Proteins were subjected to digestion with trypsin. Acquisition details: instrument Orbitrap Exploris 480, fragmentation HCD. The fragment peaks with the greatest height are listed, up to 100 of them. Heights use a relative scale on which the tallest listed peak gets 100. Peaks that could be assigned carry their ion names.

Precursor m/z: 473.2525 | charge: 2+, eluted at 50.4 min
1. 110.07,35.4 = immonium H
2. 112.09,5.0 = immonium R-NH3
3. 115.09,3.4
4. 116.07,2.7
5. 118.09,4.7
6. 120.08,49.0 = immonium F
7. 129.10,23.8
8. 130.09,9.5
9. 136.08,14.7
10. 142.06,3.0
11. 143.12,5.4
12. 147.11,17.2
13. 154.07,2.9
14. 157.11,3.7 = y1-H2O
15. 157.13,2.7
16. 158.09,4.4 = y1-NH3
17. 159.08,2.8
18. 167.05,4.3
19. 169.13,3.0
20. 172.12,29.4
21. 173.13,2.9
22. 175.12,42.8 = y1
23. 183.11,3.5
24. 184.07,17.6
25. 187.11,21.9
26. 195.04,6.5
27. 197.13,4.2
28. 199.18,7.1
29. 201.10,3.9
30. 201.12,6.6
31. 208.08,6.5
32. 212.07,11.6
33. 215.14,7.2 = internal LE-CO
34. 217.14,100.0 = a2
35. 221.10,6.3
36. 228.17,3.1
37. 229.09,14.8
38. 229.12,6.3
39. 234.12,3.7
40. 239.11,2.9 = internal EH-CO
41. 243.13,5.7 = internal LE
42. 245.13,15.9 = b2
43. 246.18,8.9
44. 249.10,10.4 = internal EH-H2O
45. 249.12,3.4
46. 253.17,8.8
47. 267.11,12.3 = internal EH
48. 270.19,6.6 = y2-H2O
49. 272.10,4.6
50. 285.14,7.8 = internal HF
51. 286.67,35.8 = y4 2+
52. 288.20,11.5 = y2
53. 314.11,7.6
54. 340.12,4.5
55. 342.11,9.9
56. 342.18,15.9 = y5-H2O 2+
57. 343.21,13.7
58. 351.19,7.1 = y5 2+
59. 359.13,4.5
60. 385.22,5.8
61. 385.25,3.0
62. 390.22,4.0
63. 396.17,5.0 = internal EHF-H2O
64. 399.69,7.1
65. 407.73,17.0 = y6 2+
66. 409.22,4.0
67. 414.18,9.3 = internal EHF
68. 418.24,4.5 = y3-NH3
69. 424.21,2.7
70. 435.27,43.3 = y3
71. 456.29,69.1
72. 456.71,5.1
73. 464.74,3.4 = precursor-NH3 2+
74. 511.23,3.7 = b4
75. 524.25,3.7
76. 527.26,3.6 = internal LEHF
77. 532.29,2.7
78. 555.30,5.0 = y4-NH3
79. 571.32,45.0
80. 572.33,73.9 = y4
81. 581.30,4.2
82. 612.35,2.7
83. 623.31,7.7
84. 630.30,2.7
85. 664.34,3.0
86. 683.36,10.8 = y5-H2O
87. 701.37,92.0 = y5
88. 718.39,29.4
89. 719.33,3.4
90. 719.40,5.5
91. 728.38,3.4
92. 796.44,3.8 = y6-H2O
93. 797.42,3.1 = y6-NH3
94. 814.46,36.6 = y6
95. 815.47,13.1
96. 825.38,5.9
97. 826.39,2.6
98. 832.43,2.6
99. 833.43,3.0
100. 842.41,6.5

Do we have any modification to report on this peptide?
No, none to report.

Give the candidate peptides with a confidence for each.
1. MLEHFIR - high, 99%

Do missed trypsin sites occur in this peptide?
None were missed.